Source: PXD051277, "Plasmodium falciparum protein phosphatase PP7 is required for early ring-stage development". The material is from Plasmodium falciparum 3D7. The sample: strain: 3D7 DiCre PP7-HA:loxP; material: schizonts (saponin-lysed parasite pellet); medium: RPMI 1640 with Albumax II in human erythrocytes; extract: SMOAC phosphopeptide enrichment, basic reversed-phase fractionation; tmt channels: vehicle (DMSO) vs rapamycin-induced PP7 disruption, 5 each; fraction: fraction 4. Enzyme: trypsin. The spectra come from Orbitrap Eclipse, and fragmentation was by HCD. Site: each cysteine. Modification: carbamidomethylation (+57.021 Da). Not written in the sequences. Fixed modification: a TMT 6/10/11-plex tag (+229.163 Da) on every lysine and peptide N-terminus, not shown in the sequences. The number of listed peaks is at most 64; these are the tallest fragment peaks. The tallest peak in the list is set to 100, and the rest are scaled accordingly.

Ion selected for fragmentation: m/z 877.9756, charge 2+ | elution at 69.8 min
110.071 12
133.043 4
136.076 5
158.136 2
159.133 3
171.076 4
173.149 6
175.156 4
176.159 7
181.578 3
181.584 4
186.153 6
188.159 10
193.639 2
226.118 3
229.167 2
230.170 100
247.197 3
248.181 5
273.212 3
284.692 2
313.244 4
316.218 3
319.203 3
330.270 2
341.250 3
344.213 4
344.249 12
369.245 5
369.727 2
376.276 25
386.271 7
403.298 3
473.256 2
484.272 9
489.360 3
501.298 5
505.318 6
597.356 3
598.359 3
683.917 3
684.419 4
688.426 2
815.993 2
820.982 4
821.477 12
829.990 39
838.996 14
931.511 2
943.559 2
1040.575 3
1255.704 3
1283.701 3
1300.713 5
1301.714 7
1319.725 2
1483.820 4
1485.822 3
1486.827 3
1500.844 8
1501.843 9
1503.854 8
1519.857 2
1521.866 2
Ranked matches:
  RDIINES[+79.9663]IEK: strong, 90%
Precursor mass error: -0.8 ppm
Explained intensity: 35%
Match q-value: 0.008
Protein: Protein transport protein SEC7, putative (PF3D7_1442900, Q8IL42)
Position in protein: 192-201
Measured neutral mass: 1753.937 Da
Residues whose order the peaks leave open: I3-I8
Peak identities:
- y1+, 376.28
- y2+, 505.32
- b1+, 386.27
- b2+, 501.30
- b2-NH3+, 484.27
- b3-NH3+, 597.36
- cleaved tag, 230.17